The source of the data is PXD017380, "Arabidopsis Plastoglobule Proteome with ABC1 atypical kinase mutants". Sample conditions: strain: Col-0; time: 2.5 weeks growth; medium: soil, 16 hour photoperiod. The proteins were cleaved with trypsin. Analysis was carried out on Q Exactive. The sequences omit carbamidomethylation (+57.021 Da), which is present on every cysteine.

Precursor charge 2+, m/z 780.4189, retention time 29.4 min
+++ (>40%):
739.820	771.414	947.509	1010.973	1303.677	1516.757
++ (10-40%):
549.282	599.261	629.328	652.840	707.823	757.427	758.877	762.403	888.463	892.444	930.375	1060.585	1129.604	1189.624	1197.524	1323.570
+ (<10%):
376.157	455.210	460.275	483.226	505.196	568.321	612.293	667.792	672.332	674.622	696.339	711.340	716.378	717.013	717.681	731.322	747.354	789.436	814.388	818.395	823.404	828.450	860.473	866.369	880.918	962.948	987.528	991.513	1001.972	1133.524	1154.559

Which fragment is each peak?
460.275 (y4), 789.436 (y7), 860.473 (y8), 947.509 (y9), 1060.585 (y10), 1189.624 (y11), 1303.677 (y12), 716.378 (y13^2), 771.414 (b7), 483.226 (b4-17), 1154.559 (b11-17)

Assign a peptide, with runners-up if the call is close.
- QKNEISASELALEK (prob. 99%)

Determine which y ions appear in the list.
y4, y7, y8, y9, y10, y11, y12 and y13.

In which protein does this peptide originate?
MAR-binding filament-like protein 1 (MFP1, Q9LW85), residues 501 to 514.